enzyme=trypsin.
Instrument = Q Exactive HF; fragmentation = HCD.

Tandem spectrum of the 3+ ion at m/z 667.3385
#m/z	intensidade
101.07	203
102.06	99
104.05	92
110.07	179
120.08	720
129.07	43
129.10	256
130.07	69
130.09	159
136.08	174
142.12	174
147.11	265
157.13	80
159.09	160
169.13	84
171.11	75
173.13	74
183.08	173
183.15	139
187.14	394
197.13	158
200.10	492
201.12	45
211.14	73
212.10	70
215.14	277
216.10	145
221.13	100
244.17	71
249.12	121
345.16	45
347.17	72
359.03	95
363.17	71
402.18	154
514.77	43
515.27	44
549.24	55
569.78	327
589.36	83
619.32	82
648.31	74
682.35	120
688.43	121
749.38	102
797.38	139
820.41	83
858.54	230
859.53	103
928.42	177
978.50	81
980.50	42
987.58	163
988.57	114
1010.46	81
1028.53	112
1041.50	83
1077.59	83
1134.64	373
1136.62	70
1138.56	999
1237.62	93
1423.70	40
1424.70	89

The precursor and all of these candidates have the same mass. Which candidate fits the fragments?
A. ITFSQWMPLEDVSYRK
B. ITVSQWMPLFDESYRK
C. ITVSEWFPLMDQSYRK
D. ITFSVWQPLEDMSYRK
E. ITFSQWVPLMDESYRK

E, sequence ITFSQWVPLMDESYRK.

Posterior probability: 0.99
Fragment assignments:
immonium Q: 101.07
immonium E: 102.06
immonium M: 104.05
immonium F: 120.08
y1-H2O: 129.10
y1-NH3: 130.09
immonium Y: 136.08
y1: 147.11
immonium W: 159.09
internal PL-CO: 183.15
a2: 187.14
b2-H2O: 197.13
internal PL: 211.14
b2: 215.14
internal SQ: 216.10
internal TF-CO: 221.13
internal TF: 249.12
internal FSQ-H2O: 345.16
internal FSQ: 363.17
internal SQW: 402.18
y9^2+: 569.78
y10^2+: 619.32
y5: 682.35
y6: 797.38
y7: 928.42
y8: 1041.50
y9: 1138.56
y10: 1237.62
y11: 1423.70